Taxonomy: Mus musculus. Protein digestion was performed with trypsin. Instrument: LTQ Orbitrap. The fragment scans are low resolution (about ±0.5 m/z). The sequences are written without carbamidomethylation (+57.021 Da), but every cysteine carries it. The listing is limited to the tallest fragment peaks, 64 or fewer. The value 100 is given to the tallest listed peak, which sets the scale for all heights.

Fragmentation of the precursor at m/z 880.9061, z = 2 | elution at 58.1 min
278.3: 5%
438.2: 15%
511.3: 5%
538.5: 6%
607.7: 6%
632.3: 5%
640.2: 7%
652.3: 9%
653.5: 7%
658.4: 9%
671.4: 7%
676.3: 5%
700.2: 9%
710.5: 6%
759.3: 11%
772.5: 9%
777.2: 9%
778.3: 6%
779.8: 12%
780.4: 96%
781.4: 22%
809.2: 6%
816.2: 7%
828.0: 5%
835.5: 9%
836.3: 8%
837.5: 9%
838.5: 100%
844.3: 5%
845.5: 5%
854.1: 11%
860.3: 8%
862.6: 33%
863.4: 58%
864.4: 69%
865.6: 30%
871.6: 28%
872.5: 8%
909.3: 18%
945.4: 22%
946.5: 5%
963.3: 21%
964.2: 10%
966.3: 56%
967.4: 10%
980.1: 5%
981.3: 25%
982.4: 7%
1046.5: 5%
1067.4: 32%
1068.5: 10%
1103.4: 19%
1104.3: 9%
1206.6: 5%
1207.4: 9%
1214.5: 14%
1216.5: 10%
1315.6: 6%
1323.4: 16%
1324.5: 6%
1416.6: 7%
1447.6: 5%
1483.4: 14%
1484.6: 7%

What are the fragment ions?
278.3 (y2), 438.2 (y3), 780.4 (y6), 909.3 (y7), 966.3 (y8), 1067.4 (y9), 1214.5 (y10), 607.7 (y10++), 1315.6 (y11), 658.4 (y11++), 1416.6 (y12), 845.5 (y15++), 981.3 (b10), 1323.4 (b13), 1483.4 (b14), 676.3 (b7-H2O), 777.2 (b8-H2O), 963.3 (b10-H2O), 871.6 (prec-H2O++), 781.4 (y6 isotope), 964.2 (b10-H2O isotope), 967.4 (y8 isotope), 982.4 (b10 isotope), 1068.5 (y9 isotope), 1324.5 (b13 isotope), 1484.6 (b14 isotope)

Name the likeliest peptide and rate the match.
ASSVTTFTGEPNMCPR[Label:13C(6)]
Probability correct: 0.99

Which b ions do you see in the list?
b10, b13 and b14.